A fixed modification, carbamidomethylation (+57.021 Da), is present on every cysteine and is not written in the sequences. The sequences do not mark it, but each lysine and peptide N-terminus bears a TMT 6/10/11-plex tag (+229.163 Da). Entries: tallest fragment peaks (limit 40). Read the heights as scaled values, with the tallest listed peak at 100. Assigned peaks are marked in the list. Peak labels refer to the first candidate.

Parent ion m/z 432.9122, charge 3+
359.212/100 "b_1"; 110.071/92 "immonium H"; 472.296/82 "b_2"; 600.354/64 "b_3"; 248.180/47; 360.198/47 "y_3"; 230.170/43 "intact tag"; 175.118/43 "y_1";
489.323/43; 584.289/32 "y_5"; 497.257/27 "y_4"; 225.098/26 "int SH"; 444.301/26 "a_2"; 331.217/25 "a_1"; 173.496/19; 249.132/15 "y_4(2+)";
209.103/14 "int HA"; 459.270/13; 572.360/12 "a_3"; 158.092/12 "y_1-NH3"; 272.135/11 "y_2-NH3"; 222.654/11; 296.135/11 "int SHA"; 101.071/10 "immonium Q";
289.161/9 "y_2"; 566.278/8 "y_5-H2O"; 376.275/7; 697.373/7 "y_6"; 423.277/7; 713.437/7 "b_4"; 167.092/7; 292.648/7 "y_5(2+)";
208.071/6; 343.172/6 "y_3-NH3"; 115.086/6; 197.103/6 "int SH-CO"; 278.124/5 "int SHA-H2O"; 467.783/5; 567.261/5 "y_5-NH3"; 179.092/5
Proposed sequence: EIQLSHANR, probability 99%
Mods: only the fixed ones
Molecular formula: C52[13C]4H94N17[15N]O17
Intensity explained: 81%
Bond coverage: 8 of 8
Measured neutral mass: 1295.715 Da
Peptide ends: one end was not made by the enzyme
Order not fixed by the main ion series: none

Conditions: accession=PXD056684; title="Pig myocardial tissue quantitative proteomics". The biological material was derived from Sus scrofa domesticus. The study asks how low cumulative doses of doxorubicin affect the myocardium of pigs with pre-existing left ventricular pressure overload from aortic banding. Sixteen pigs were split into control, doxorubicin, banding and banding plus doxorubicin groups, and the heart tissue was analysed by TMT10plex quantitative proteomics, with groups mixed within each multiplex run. Conditions of this sample: strain: Large White; material: myocardial tissue. Proteins were proteolysed with trypsin. Spectra were acquired by HCD fragmentation; the instrument was Orbitrap Fusion.